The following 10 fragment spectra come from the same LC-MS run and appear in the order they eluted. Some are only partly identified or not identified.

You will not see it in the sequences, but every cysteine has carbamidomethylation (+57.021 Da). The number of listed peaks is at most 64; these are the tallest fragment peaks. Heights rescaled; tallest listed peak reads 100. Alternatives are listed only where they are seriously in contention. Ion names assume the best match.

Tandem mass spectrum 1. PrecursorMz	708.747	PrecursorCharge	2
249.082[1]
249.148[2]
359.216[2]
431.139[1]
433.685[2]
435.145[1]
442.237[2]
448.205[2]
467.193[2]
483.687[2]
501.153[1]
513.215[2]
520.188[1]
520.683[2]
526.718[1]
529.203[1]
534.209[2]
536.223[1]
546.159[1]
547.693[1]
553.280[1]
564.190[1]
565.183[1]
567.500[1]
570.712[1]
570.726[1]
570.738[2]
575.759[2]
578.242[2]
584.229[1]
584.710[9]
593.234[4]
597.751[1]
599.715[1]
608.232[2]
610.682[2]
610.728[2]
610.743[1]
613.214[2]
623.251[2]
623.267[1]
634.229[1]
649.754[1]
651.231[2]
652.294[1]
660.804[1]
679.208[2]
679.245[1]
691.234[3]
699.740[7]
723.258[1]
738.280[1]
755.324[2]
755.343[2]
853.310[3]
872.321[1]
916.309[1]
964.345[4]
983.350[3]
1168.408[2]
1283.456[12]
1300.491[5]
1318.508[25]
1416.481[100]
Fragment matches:
699.740 → precursor-H2O 2+
Likeliest peptide: SDQDSDSDQPS[Phospho]R (20%); else SDQDS[Phospho]DSDQPSR (20%); else SDQDSDS[Phospho]DQPSR (15%)
Too few site-determining ions to place the modification firmly.

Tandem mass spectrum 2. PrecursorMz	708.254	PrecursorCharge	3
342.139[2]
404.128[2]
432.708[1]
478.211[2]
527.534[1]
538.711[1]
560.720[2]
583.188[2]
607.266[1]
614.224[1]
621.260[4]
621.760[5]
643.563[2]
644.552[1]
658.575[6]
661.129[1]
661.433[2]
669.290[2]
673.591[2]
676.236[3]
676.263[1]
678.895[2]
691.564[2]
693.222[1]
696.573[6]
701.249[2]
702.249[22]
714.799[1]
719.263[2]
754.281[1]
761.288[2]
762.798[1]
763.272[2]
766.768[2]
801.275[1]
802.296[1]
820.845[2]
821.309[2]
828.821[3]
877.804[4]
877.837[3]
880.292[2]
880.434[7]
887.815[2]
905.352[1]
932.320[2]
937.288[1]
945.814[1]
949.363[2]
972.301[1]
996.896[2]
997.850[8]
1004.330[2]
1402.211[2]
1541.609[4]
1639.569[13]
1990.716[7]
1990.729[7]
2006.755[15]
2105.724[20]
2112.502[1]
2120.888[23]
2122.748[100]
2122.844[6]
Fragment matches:
478.211 → y4
607.266 → y5 +E
719.263 → y11 2+
1639.569 → y13 +DS
614.224 → y15 3+ +SN
801.275 → b8
560.720 → b10 2+ +RY
905.352 → y8-H3PO4
1541.609 → y13-H3PO4
997.850 → y17-NH3 2+
693.222 → b12-NH3 2+
702.249 → precursor-H2O 3+
2122.748 → precursor
Likeliest peptide: [Gln->pyro-Glu]-QNGSNDSDRYS[Phospho]DNEEDSK (65%); else [Gln->pyro-Glu]-QNGSNDSDRYSDNEEDS[Phospho]K (10%); else [Gln->pyro-Glu]-QNGSNDSDRY[Phospho]SDNEEDSK (10%)
Too few site-determining ions to place the modification firmly.
From protein: Lamina-associated polypeptide 2, isoforms beta/gamma (TMPO, P42167)

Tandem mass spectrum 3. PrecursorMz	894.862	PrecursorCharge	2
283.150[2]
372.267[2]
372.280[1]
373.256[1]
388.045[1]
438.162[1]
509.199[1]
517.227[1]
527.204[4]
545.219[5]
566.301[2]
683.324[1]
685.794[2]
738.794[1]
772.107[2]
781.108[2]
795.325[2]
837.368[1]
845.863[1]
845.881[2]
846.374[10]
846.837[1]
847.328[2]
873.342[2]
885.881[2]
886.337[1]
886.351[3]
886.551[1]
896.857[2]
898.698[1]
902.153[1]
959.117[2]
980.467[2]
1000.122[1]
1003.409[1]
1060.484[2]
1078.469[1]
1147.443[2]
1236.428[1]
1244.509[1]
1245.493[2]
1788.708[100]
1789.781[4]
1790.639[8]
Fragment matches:
372.267 → y3 +PKK
1147.443 → y9
1244.509 → y10 +P
545.219 → b6
1236.428 → b12
527.204 → b6-H2O
517.227 → a6
845.863 → precursor-H3PO4 2+
886.351 → precursor-NH3 2+
1788.708 → precursor
Likeliest peptide: AEDGATPS[Phospho]PSNET[Phospho]PKK (60%); else AEDGATPSPS[Phospho]NET[Phospho]PKK (15%); else AEDGATPS[Phospho]PS[Phospho]NETPKK (10%)
Too few site-determining ions to place the modification firmly.
From protein: Myristoylated alanine-rich C-kinase substrate (MARCKS, P29966)

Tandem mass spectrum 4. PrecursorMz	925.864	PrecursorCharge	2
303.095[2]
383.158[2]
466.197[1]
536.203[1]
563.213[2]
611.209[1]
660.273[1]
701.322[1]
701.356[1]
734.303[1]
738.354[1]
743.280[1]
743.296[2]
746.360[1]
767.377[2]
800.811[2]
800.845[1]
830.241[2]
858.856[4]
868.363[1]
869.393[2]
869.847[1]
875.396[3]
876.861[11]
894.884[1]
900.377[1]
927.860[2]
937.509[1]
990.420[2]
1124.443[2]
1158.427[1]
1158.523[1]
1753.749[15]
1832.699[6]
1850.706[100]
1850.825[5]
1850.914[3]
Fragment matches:
701.322 → y6
875.396 → y8 +SS
990.420 → y9 +D
743.296 → y13 2+
800.811 → y14 2+ +D
734.303 → y13-H2O 2+
563.213 → b5-H3PO4
876.861 → precursor-H3PO4 2+
1850.706 → precursor
Likeliest peptide: SYDQS[Phospho]LSDSSSHSQDK (55%); else SYDQSLS[Phospho]DSSSHSQDK (35%)
Too few site-determining ions to place the modification firmly.
From protein: Protein AF-10 (MLLT10, P55197)

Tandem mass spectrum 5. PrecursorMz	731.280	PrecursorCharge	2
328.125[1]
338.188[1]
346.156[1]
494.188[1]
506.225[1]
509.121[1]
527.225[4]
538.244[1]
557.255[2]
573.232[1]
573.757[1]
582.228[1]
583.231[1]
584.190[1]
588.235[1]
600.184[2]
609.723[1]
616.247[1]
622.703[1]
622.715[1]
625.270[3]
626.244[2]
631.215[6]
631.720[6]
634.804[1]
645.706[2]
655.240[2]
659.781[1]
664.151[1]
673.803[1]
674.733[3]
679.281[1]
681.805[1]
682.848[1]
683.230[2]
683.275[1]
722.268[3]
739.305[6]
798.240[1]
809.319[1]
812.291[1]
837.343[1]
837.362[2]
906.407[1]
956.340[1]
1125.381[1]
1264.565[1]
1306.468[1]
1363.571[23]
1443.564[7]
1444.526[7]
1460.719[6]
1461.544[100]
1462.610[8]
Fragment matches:
328.125 → y3 +DGH
527.225 → y5 +AQ
739.305 → y7 +PD
631.215 → y11 2+
674.733 → y12 2+ +S
338.188 → b3 +LSH
1306.468 → b12
582.228 → y11-H3PO4 2+
622.703 → y11-NH3 2+
538.244 → b5-H2O
625.270 → b6-H3PO4
837.362 → b8-H3PO4
722.268 → precursor-H2O 2+
1461.544 → precursor
631.720 → y11 2+ 13C
Likeliest peptide: LSHSMS[Phospho]PDAQDGH (65%); else LSHS[Phospho]MSPDAQDGH (35%)
Too few site-determining ions to place the modification firmly.
From protein: Cordon-bleu protein-like 1 (COBLL1, Q53SF7)

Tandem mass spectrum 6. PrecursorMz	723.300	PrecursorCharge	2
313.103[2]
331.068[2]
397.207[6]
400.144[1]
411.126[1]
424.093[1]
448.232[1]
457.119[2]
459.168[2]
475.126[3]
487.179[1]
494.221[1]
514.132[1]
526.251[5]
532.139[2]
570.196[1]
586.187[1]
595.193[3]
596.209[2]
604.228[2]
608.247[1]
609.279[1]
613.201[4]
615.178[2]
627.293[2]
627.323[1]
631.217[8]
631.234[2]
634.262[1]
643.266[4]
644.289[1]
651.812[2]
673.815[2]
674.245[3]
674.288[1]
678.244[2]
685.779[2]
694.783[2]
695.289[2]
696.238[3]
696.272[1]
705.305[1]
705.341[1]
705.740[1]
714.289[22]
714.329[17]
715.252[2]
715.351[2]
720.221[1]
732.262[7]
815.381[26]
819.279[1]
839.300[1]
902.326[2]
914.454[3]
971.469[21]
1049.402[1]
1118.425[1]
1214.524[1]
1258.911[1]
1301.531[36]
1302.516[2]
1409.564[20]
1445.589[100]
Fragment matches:
397.207 → y3 +SYK
526.251 → y4 +E
627.293 → y5 +T
714.329 → y6 +S
815.381 → y7 +T
914.454 → y8 +V
971.469 → y9 +G
1301.531 → y11 +SY[Phospho]
694.783 → y12 2+ +S
475.126 → b4
532.139 → b5 +G
631.217 → b6 +V
732.262 → b7 +T
819.279 → b8 +S
1049.402 → b10 +TE
609.279 → y5-H2O
685.779 → y12-H2O 2+
457.119 → b4-H2O
514.132 → b5-H2O
613.201 → b6-H2O
902.326 → b9-H2O
1118.425 → b11-H2O
714.289 → precursor-H2O 2+
1445.589 → precursor
331.068 → internal-SY[Phospho]
695.289 → y12 2+ 13C
Likeliest peptide: GSSY[Phospho]GVTSTESYK (99%)
Theoretical neutral mass: 1444.5759 Da
From protein: RNA-binding protein 10 (RBM10, P98175)
Order not fixed by the main ion series: S3-Y4, S11-K13

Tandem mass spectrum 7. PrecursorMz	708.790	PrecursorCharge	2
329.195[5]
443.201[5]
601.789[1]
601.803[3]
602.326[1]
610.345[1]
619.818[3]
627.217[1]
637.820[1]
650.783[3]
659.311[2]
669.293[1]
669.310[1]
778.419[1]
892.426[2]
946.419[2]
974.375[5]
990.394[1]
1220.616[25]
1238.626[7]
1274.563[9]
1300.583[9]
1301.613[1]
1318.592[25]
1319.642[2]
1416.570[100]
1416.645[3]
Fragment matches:
329.195 → y3 +PGR
974.375 → y8
443.201 → b4
990.394 → b9-H3PO4
1416.570 → precursor
Likeliest peptide: RGNDPLTS[Phospho]S[Phospho]PGR (30%); else RGNDPLT[Phospho]SS[Phospho]PGR (25%)
Too few site-determining ions to place the modification firmly.

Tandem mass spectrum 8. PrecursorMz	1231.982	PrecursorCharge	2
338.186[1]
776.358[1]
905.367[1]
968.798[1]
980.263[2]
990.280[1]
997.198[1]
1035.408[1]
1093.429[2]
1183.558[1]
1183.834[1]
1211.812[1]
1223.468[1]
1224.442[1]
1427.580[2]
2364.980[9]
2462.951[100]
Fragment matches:
338.186 → y2 +YR
776.358 → y6
1427.580 → y12
1223.468 → precursor-NH3 2+
2462.951 → precursor
Likeliest peptide: S[Phospho]VQEGENPDDGVRGS[Phospho]PPEDYR (60%)

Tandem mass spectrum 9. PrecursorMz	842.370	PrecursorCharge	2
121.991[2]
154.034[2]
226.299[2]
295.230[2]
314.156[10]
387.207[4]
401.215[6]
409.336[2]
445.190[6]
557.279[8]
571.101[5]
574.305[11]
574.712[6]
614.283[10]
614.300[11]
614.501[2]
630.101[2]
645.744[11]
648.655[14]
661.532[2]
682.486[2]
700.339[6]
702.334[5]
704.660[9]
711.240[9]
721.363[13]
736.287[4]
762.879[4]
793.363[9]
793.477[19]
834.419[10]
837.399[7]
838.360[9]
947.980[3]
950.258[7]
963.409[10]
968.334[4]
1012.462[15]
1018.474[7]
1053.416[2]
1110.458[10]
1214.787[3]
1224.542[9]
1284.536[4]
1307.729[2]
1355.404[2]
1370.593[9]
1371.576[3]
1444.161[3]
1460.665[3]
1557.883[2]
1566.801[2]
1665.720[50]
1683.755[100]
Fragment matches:
401.215 → y3 +PER
1053.416 → y9
1110.458 → y10 +G
1370.593 → y12 +FL
574.305 → b5
1012.462 → y10-H3PO4
557.279 → b5-NH3
614.300 → b6-NH3
700.339 → b7-H2O
Likeliest peptide: QGQFLGSETS[Phospho]PAPER (60%); else QGQFLGSET[Phospho]SPAPER (15%); else QGQFLGS[Phospho]ETSPAPER (15%)
Too few site-determining ions to place the modification firmly.
From protein: Inositol-trisphosphate 3-kinase B (ITPKB, P27987)

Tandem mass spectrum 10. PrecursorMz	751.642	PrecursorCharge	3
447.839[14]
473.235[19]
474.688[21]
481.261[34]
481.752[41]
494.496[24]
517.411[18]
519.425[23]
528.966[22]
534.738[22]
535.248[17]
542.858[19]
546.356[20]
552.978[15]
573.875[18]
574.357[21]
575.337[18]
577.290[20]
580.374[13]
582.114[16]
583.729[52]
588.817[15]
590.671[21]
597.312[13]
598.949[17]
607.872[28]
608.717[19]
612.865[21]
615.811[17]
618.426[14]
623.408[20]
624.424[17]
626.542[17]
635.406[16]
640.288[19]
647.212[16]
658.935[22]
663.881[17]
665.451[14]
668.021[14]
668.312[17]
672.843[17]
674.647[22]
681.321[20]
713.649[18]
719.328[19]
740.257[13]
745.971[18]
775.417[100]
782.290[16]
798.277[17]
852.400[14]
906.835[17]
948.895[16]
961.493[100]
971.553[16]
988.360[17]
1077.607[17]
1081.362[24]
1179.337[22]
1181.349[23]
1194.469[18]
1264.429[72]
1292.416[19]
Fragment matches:
775.417 → y7
961.493 → y8 +W
481.261 → y8 2+
782.290 → b7
1179.337 → b10 +DS[Phospho]D
1292.416 → b11 +I
1081.362 → b10-H3PO4
988.360 → b17-H2O 2+
1264.429 → a11
745.971 → precursor-NH3 3+
Likeliest peptide: RGTGQS[Phospho]DDS[Phospho]DIWDDTALIK (30%); else RGT[Phospho]GQSDDS[Phospho]DIWDDTALIK (20%); else RGT[Phospho]GQS[Phospho]DDSDIWDDTALIK (5%)
Too few site-determining ions to place the modification firmly.

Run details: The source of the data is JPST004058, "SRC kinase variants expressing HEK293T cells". Source species: Homo sapiens. Sample details: strain: HEK293T; material: cell lysate; extract: TiO2 phosphopeptide enrichment. The proteins were cleaved with trypsin.